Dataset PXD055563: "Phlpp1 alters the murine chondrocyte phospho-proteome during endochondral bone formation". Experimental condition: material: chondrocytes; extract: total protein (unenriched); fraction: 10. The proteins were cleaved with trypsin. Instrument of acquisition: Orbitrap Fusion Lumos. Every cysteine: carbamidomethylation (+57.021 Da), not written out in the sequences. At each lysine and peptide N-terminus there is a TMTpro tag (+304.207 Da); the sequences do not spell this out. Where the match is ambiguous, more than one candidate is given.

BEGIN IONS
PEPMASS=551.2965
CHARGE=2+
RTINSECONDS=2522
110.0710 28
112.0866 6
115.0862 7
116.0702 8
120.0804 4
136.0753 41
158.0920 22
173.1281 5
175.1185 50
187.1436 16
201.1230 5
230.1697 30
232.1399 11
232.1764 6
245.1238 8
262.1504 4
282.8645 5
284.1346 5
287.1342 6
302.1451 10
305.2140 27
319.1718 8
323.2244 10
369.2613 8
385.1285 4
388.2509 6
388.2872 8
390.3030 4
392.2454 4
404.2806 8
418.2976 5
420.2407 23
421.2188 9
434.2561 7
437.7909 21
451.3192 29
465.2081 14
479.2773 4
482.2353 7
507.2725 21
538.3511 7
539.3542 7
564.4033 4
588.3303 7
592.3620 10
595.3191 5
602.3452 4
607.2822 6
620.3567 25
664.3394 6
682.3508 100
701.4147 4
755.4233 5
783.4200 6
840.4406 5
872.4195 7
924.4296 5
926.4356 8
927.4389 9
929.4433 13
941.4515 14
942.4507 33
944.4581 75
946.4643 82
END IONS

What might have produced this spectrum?
DSLYGSR
Estimated confidence: 99%

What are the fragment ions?
mz,ion
112.0866,Imm-R-NH3
136.0753,Imm-Y
158.0920,y1-NH3
175.1185,y1
245.1238,y2-NH3
262.1504,y2
302.1451,y3-NH3
305.2140,tag ion
319.1718,y3
392.2454,a1
420.2407,b1
465.2081,y4-NH3
479.2773,a2
482.2353,y4
507.2725,b2
592.3620,a3
595.3191,y5
602.3452,b3-H2O
620.3567,b3
664.3394,y6-H2O
682.3508,y6
755.4233,a4
783.4200,b4
840.4406,b5

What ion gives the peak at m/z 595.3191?
m/z 595.3191, ion y5, the last 5 residues (LYGSR), charge 1+.

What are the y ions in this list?
y1, y2, y3, y4, y5 and y6.